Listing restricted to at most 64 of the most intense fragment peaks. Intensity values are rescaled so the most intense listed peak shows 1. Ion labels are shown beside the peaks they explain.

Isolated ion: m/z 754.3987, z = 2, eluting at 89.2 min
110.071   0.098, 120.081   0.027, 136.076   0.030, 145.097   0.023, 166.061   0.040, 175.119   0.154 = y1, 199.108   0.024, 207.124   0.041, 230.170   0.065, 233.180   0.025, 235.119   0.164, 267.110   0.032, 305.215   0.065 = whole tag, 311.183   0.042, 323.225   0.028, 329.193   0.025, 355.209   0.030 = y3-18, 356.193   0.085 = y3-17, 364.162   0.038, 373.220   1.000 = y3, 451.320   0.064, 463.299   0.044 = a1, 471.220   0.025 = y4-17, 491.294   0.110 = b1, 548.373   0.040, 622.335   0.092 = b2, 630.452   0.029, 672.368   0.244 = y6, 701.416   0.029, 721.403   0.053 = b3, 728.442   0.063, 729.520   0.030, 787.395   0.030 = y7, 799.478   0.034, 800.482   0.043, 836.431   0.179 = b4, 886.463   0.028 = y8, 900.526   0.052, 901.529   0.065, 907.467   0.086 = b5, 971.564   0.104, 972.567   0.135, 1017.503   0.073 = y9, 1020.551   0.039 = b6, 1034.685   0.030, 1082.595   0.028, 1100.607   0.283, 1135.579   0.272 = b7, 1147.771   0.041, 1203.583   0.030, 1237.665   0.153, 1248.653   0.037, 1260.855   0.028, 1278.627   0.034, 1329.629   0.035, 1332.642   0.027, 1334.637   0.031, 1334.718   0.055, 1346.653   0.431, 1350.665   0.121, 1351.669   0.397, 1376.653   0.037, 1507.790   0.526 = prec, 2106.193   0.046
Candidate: [TMTpro]-WMVDAIDPTR - 0.99
Mods: a TMTpro tag on the N-terminus
Chemical formula: C61[13C]7H107N15[15N]2O19S
Precursor error: +0.2 ppm
Matched intensity: 49%
Taxon: Rattus norvegicus
Measured neutral mass: 1506.783 Da
Residues whose order the peaks leave open: P8-T9

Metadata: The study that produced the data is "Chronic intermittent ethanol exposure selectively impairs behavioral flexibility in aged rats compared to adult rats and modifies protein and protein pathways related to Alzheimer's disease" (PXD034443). Species of origin: Rattus norvegicus. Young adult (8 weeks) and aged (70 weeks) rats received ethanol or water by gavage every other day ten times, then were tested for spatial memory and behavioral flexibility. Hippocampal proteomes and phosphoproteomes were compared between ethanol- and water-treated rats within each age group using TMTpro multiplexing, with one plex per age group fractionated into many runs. Sample conditions: material: hippocampus; time: young adult (8 weeks old at start); tmt mix: ethanol gavage and water gavage rats; fraction: 6. Proteolysis: trypsin. Measurements were performed with Q Exactive HF as the instrument.